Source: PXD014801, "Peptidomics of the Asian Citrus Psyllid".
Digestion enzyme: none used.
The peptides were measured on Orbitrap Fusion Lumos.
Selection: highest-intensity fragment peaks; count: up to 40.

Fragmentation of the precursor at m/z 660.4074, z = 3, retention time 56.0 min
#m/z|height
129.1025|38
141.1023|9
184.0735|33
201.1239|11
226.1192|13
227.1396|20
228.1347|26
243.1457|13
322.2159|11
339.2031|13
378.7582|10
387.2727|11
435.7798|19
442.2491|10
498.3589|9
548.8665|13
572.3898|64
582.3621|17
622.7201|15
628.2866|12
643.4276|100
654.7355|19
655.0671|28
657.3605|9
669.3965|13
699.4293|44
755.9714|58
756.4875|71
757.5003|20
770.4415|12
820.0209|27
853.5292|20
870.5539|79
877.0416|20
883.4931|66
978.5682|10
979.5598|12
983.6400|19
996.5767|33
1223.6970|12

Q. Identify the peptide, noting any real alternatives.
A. (ac)-ALNKLSVDLLNLAGKRVL (0.99)

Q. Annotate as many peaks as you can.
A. y3 387.2727 | y5 572.3898 | y6 643.4276 | y6++ 322.2159 | y7++ 378.7582 | y8 870.5539 | y8++ 435.7798 | y9 983.6400 | y10++ 548.8665 | y13++ 699.4293 | y14++ 755.9714 | y15++ 820.0209 | y16++ 877.0416 | y17+++ 622.7201 | b2 227.1396 | b5 582.3621 | b6 669.3965 | b8 883.4931 | b8++ 442.2491 | b9 996.5767 | b11 1223.6970 | y8-NH3 853.5292 | b9-H2O 978.5682 | precursor-NH3+++ 654.7355 | LS internal 201.1239 | LN internal 228.1347 | NK internal 243.1457 | precursor-NH3+++ M+1 655.0671